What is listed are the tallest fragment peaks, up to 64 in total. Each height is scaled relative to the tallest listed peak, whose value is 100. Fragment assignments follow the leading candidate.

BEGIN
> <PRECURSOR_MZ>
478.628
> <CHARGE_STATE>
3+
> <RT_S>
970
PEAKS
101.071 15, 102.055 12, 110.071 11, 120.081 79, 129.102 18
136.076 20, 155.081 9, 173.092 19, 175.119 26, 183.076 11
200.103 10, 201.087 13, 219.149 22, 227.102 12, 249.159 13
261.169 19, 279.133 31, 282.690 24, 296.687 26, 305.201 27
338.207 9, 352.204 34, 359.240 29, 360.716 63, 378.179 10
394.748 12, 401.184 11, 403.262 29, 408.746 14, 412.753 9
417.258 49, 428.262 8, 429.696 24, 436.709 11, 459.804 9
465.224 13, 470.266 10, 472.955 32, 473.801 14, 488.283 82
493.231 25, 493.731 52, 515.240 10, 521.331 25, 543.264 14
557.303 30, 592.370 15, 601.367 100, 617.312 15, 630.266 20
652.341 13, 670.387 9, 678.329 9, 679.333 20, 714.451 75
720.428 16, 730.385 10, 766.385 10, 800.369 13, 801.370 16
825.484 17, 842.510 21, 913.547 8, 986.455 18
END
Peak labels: 175.119 is y1, 359.240 is y3, 488.283 is y4, 601.367 is y5, 714.451 is y6, 842.510 is y7, 913.547 is y8, 521.331 is b4, 261.169 is b4(2+), 592.370 is b5, 296.687 is b5(2+), 720.428 is b6, 360.716 is b6(2+), 417.258 is b7(2+), 473.801 is b8(2+), 825.484 is y7-NH3, 412.753 is y7-H2O(2+), 352.204 is b6-NH3(2+), 408.746 is b7-NH3(2+), 472.955 is p-NH3(3+), 173.092 is internal EA-CO, 183.076 is internal EA-H2O, 200.103 is internal AQ, 201.087 is internal EA, 101.071 is imm Q, 102.055 is imm E, 110.071 is imm H
Suggested sequence: KRVHAQLLEALR (99%)
Chemical formula: C63H112N22O16 | Calculated mass: 1432.8627 Da | Share of listed intensity explained: 53% | Bond coverage: 7 of 11 | Species: Akkermansia muciniphila | Precursor neutral mass: 1432.862 Da | Order not fixed by the main ion series: K1-H4, A10-L11
Likely also present: SRIAELNDSFRK (3+, m/z 479.26): 428.262 is b4, 557.303 is b5, 652.341 is y5, 670.387 is b6, 766.385 is y6

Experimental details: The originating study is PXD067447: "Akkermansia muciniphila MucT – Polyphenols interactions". Sample organism: Akkermansia muciniphila ATCC BAA-835. Experimental condition: strain: MucT (ATCC BAA-835); material: cells; medium: basal medium; treatment: vehicle control; time: 21 h. The digest was prepared with trypsin. Fragment spectra were generated by HCD and measured on Orbitrap Exploris 480.